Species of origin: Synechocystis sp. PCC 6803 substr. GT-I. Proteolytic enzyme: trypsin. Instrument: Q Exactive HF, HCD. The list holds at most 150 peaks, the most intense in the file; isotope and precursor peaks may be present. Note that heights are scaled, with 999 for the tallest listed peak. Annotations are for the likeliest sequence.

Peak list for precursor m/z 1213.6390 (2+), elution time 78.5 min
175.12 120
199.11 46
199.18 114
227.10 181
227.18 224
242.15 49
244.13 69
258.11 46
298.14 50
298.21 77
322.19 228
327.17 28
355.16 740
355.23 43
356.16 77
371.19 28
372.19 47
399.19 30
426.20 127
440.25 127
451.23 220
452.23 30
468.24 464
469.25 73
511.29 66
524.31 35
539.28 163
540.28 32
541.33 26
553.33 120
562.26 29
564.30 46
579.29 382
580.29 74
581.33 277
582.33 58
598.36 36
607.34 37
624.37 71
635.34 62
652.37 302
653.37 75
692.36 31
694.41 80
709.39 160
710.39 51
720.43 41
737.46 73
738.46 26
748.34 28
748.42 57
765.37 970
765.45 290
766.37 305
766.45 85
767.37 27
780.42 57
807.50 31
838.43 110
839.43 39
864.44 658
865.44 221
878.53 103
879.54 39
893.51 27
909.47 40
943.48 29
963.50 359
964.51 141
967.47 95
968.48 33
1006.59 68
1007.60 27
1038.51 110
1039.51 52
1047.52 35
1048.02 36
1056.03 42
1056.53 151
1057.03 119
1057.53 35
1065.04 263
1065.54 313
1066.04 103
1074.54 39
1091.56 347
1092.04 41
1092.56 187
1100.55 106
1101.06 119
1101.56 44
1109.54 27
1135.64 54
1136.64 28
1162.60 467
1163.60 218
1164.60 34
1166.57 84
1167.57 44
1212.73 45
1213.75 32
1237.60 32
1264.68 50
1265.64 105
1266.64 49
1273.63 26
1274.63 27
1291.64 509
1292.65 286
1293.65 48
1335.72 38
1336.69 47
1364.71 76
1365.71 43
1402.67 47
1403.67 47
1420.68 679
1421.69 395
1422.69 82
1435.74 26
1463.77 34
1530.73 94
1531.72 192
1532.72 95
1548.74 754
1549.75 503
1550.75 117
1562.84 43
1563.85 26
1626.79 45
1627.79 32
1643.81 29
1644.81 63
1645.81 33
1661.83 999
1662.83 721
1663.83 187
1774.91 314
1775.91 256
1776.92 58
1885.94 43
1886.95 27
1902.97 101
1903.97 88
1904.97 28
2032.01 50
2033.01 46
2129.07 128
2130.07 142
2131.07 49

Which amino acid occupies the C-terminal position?
R (arginine).

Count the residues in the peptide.
It has 20 residues.

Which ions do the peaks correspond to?
175.12	y1
199.11	int PE-28
199.18	a2
227.10	int PE
227.18	b2
242.15	int QI
258.11	int EQ
298.14	int APE
298.21	b3
322.19	y2
355.16	int PEQ
355.23	int QIL
356.16	int PEQ M+1
371.19	int EQI
426.20	int APEQ
451.23	y3
452.23	y3 M+1
468.24	int PEQI
469.25	int PEQI M+1
524.31	b5
562.26	y4-17
579.29	y4
580.29	y4 M+1
581.33	int PEQIL
582.33	int PEQIL M+1
624.37	a6
635.34	b6-17
652.37	b6
653.37	b6 M+1
709.39	int PEQILQ
710.39	int PEQILQ M+1
737.46	a7
738.46	a7 M+1
748.34	y5-17
748.42	b7-17
765.37	y5
765.45	b7
766.37	y5 M+1
766.45	b7 M+1
767.37	y5 M+2
864.44	y6
865.44	y6 M+1
878.53	b8
879.54	b8 M+1
963.50	y7
964.51	y7 M+1
1006.59	b9
1007.60	b9 M+1
1056.03	y17-18^2
1056.53	y17-17^2
1057.03	y17-17^2 M+1
1057.53	y17-17^2 M+2
1065.04	y17^2
1065.54	y17^2 M+1
1066.04	y17^2 M+2
1074.54	y8-17
1091.56	y8
1092.04	y18-17^2
1092.56	y8 M+1
1100.55	y18^2
1101.06	y18^2 M+1
1101.56	y18^2 M+2
1135.64	b10
1136.64	b10 M+1
1162.60	y9
1163.60	y9 M+1
1164.60	y9 M+2
1264.68	b11
1273.63	y10-18
1274.63	y10-17
1291.64	y10
1292.65	y10 M+1
1293.65	y10 M+2
1335.72	b12
1402.67	y11-18
1403.67	y11-18 M+1
1420.68	y11
1421.69	y11 M+1
1422.69	y11 M+2
1463.77	b13
1530.73	y12-18
1531.72	y12-17
1532.72	y12-17 M+1
1548.74	y12
1549.75	y12 M+1
1550.75	y12 M+2
1562.84	b14
1563.85	b14 M+1
1643.81	y13-18
1644.81	y13-17
1645.81	y13-17 M+1
1661.83	y13
1662.83	y13 M+1
1663.83	y13 M+2
1774.91	y14
1775.91	y14 M+1
1776.92	y14 M+2
1885.94	y15-17
1886.95	y15-17 M+1
1902.97	y15
1903.97	y15 M+1
1904.97	y15 M+2
2032.01	y16
2033.01	y16 M+1
2129.07	y17
2130.07	y17 M+1
2131.07	y17 M+2

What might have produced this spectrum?
LLAPEQILQEEAQVVWQEFR (high)